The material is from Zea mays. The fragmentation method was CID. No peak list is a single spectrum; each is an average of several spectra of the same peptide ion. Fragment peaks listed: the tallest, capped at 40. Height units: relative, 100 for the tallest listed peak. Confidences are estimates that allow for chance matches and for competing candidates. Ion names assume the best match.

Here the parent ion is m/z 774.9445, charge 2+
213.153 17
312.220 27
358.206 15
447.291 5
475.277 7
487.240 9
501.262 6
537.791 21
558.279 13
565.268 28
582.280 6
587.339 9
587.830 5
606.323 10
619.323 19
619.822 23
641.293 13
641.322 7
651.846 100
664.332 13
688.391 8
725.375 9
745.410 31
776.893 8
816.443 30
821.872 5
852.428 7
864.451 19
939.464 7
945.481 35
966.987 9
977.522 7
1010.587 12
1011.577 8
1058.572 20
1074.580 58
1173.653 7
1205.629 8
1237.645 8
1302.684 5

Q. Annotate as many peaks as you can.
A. b2 213.153, b3 312.220, a4 447.291, b4 475.277, y5-CH4SO 501.262, y10(2+) 537.791, y5 565.268, y11(2+) 619.323, y11(2+) isotope 619.822, y6 664.332, y8 864.451, y9 977.522, y10-CH4SO 1010.587, y10-CH4SO isotope 1011.577, y10 1074.580, y11-CH4SO 1173.653, y11 1237.645

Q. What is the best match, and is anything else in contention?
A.
#1 LVVYPLSLVGVSM[Oxidation]R - 0.99